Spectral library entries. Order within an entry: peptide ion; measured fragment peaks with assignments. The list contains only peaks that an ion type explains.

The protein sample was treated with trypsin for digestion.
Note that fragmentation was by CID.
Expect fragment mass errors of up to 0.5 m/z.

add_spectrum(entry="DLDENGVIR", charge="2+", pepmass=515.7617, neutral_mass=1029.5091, mz=[175.11, 201.12, 229.03, 288.20, 326.19, 401.83, 444.36, 458.25, 473.23, 506.78, 558.39, 587.25, 687.37, 743.23, 784.41, 802.42, 856.50], I=[11, 17, 16, 26, 3, 4, 11, 3, 9, 89, 18, 7, 19, 19, 4, 100, 8], annotation=["y1", "a2", "b2", "y2", "b3-H2O", "y7^2+", "y4", "y8^2+", "b4", "precursor-H2O^2+", "y5", "b5", "y6", "b7", "y7-H2O", "y7", "b8"])
Confidence: 0.99

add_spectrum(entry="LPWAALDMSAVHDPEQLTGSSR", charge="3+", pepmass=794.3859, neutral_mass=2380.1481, mz=[369.17, 614.02, 647.03, 704.60, 724.58, 742.69, 757.04, 767.46, 808.16, 865.68, 881.71, 922.20, 957.78, 974.55, 975.60, 979.61, 993.26, 1086.31, 1089.65, 1090.63, 1226.67], I=[10, 14, 6, 21, 8, 10, 100, 7, 12, 27, 5, 34, 52, 32, 14, 9, 45, 52, 11, 6, 8], annotation=["a3", "y11^2+", "b12^2+", "b13^2+", "y20^3+", "y14^2+", "y21^3+", "b7", "y15^2+", "y16^2+", "b16^2+", "y17^2+", "y18^2+", "y9", "y9 isotope", "b18-H2O^2+", "y19^2+", "y20^2+", "y10", "y10 isotope", "y11"])
Confidence: 0.99